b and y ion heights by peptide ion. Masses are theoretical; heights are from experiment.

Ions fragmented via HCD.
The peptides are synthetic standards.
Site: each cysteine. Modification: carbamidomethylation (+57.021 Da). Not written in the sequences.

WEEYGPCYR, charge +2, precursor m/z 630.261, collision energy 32
-----
(1073.4357 4599) <y8>
(944.3931 9999) <y7>
(815.3505 7499) <y6>
(652.2872 9701) <y5>
(608.2351 200) <b4>
(595.2657 3798) <y4>
(498.2129 500) <y3>
(445.1718 1800) <b3>
(408.1789 300) <y6^2+>
(338.1823 800) <y2>
(326.6472 400) <y5^2+>
(316.1292 4099) <b2>
(298.1365 700) <y4^2+>
(175.1190 1600) <y1>
-----

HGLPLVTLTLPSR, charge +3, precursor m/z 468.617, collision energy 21
-----
(932.5564 300) <b9>
(886.5356 100) <y8>
(831.5087 400) <b8>
(787.4672 2300) <y7>
(718.4246 2400) <b7>
(686.4196 1999) <y6>
(617.3770 3798) <b6>
(573.3355 9999) <y5>
(518.3085 3999) <b5>
(472.2878 3000) <y4>
(466.7818 1400) <b9^2+>
(443.7715 200) <y8^2+>
(416.2580 500) <b8^2+>
(405.2245 300) <b4>
(394.2372 500) <y7^2+>
(359.7159 1999) <b7^2+>
(359.2037 6498) <y3>
(343.7134 500) <y6^2+>
(309.1921 500) <b6^2+>
(308.1717 500) <b3>
(287.1714 100) <y5^2+>
(259.6579 100) <b5^2+>
(236.6475 200) <y4^2+>
(203.1159 100) <b4^2+>
(180.1055 300) <y3^2+>
(175.1190 200) <y1>
-----

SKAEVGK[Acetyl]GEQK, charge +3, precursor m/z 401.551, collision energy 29
-----
(787.4308 500) <y7>
(742.4094 100) <b7>
(688.3624 3501) <y6>
(631.3409 2099) <y5>
(572.3038 600) <b6>
(515.2824 1899) <b5>
(461.2354 9999) <y4>
(416.2140 3401) <b4>
(404.2140 400) <y3>
(394.2191 200) <y7^2+>
(344.6848 400) <y6^2+>
(316.1741 1100) <y5^2+>
(287.1714 600) <b3>
(275.1714 1999) <y2>
(258.1448 2800) <b5^2+>
(231.1214 200) <y4^2+>
(216.1343 1400) <b2>
(147.1128 1500) <y1>
-----

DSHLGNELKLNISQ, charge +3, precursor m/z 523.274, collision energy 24
-----
(1107.5793 100) <b10>
(994.4952 200) <b9>
(866.4003 1899) <b8>
(815.4985 200) <y7>
(753.3162 1300) <b7>
(711.3728 8100) <b13^2+>
(667.8568 7099) <b12^2+>
(624.2736 300) <b6>
(611.3148 5200) <b11^2+>
(574.3195 200) <y5>
(554.2933 600) <b10^2+>
(510.2307 200) <b5>
(453.2092 700) <b4>
(433.7038 100) <b8^2+>
(377.1617 300) <b7^2+>
(347.1925 200) <y3>
(340.1252 500) <b3>
(234.1084 5097) <y2>
(147.0764 9999) <y1>
-----

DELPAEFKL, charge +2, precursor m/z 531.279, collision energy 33
-----
(817.4818 1200) <y7>
(704.3978 7699) <y6>
(607.3450 800) <y5>
(536.3079 600) <y4>
(409.2445 500) <y7^2+>
(407.2653 1300) <y3>
(358.1609 400) <b3>
(352.7025 2600) <y6^2+>
(260.1969 1000) <y2>
(245.0768 9999) <b2>
(132.1019 200) <y1>
-----

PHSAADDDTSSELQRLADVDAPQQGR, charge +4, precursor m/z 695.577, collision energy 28
-----
(1213.4603 417) <b12>
(1097.9960 833) <b21^2+>
(1062.4774 1528) <b20^2+>
(1056.5068 278) <y10>
(1004.9640 417) <b19^2+>
(997.3857 417) <b10>
(985.9982 278) <y18^2+>
(985.4697 833) <y9>
(955.4297 2778) <b18^2+>
(935.4743 1666) <y17^2+>
(910.3537 417) <b9>
(897.9163 1111) <b17^2+>
(891.9583 2084) <y16^2+>
(870.4428 833) <y8>
(862.3977 833) <b16^2+>
(848.4423 1389) <y15^2+>
(809.3060 1528) <b8>
(805.8557 833) <b15^2+>
(783.9210 1805) <y14^2+>
(771.3744 3889) <y7>
(727.3790 1528) <y13^2+>
(696.0102 2778) <y19^3+>
(694.2791 695) <b7>
(663.3497 555) <y12^2+>
(656.3475 3750) <y6>
(637.2889 278) <b18^3+>
(607.2338 417) <b12^2+>
(585.3104 9999) <y5>
(579.2521 972) <b6>
(537.5729 555) <b15^3+>
(499.1965 278) <b10^2+>
(488.2576 1666) <y4>
(464.2252 695) <b5>
(455.6805 1250) <b9^2+>
(405.1566 833) <b8^2+>
(393.1881 278) <b4>
(360.1990 1250) <y3>
(347.6432 278) <b7^2+>
(328.6774 833) <y6^2+>
(322.1510 278) <b3>
(293.1588 5556) <y5^2+>
(290.1297 139) <b6^2+>
(235.1190 2500) <b2>
(232.1404 555) <y2>
(175.1190 695) <y1>
-----

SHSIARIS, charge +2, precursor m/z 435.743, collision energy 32
-----
(646.3882 9999) <y6>
(559.3562 2500) <y5>
(446.2722 1000) <y4>
(392.2272 1400) <y7^2+>
(383.2219 1400) <b7^2+>
(326.6799 400) <b6^2+>
(312.1302 800) <b3>
(225.0982 6699) <b2>
(110.0706 1899) <Imm-H>
-----

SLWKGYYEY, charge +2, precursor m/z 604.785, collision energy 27
-----
(1027.4884 4899) <b8>
(1008.4462 7499) <y7>
(898.4457 4099) <b7>
(822.3668 1700) <y6>
(735.3824 2800) <b6>
(694.2719 200) <y5>
(572.3191 300) <b5>
(561.2687 100) <y8^2+>
(515.2977 200) <b4>
(504.7267 200) <y7^2+>
(474.1871 400) <y3>
(387.2027 700) <b3>
(311.1237 900) <y2>
(201.1234 2800) <b2>
(182.0812 9999) <y1>
-----